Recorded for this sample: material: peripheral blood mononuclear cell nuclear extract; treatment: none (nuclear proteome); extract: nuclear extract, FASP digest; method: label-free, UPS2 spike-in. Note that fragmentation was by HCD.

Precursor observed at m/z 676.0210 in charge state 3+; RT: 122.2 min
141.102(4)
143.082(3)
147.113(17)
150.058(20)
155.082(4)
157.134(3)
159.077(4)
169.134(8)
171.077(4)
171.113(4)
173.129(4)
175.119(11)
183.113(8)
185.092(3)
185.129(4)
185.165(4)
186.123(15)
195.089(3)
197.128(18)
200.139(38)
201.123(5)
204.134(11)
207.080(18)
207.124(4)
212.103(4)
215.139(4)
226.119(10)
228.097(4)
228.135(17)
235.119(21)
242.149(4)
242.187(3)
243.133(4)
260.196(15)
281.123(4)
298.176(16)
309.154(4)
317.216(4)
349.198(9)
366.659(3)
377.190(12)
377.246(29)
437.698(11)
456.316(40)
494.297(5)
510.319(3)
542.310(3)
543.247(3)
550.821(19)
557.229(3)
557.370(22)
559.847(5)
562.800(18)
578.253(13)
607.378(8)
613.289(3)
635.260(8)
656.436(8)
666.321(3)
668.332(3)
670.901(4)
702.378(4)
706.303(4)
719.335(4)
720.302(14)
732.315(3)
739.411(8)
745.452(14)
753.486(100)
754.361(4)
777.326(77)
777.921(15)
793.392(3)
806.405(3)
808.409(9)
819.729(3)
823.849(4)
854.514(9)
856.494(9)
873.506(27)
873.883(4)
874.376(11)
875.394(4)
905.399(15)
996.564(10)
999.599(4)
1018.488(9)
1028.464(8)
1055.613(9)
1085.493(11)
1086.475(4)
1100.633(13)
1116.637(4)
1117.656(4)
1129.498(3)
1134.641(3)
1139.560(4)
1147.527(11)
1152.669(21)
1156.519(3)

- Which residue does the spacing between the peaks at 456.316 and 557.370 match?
  The peaks are 101.054 apart, matching threonine (T) with residue mass 101.048.

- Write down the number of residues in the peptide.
  Number of residues: 21.

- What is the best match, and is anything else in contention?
  1. AAPHPMDGPPGGSTPVTPVIK, near certain, 99%

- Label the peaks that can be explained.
  143.082 = b2, 147.113 = y1, 155.082 = GP internal, 169.134 = PV-CO internal, 173.129 = VT-CO internal, 183.113 = VT-H2O internal, 197.128 = PV internal, 201.123 = VT internal, 207.124 = PH-CO internal, 212.103 = PGG internal, 235.119 = PH internal, 242.187 = y2-H2O, 260.196 = y2, 298.176 = TPV internal, 309.154 = GPPG internal, 349.198 = a4, 377.190 = b4, 377.246 = y7++, 437.698 = b9++, 456.316 = y4, 494.297 = PVTPV internal, 543.247 = b12++, 557.370 = y5, 607.378 = PVTPVI internal, 635.260 = PHPMDG internal, 656.436 = y6, 702.378 = y15-H2O++, 720.302 = b7, 753.486 = y7, 777.326 = b8, 874.376 = b9, 1028.464 = b11, 1055.613 = y11, 1085.493 = b12, 1134.641 = y12-H2O, 1152.669 = y12